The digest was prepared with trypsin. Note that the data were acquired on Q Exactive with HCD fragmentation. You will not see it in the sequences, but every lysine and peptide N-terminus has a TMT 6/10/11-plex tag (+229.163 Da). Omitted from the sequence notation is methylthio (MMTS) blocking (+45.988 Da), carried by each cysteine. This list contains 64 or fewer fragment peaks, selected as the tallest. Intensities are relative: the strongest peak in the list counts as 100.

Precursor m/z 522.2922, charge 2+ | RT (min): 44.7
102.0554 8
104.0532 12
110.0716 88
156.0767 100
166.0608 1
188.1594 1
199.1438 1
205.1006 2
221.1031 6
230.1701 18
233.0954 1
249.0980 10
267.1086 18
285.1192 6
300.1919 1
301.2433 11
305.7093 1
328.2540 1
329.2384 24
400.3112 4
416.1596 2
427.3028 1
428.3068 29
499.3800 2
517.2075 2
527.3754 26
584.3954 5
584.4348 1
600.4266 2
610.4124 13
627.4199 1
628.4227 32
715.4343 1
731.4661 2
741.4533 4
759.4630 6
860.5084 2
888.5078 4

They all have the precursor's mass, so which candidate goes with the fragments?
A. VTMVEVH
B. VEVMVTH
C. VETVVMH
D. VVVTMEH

D - VVVTMEH. A count of matched b and y ions gives 3 for A, 3 for B, 3 for C and 10 for D.

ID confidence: 0.99
Assigned peaks: 156.0767 is y1; 110.0716 is imm H; 628.4227 is b4; 428.3068 is b2; 527.3754 is b3; 329.2384 is b1; 230.1701 is intact tag; 267.1086 is y2-H2O; 610.4124 is b4-H2O; 104.0532 is imm M; 301.2433 is a1; 102.0554 is imm E; 759.4630 is b5; 285.1192 is y2; 888.5078 is b6; 741.4533 is b5-H2O; 400.3112 is a2; 499.3800 is a3; 600.4266 is a4; 731.4661 is a5; 416.1596 is y3; 517.2075 is y4; 205.1006 is internal TM-CO; 860.5084 is a6; 233.0954 is internal TM; 300.1919 is internal VVT; 199.1438 is internal VV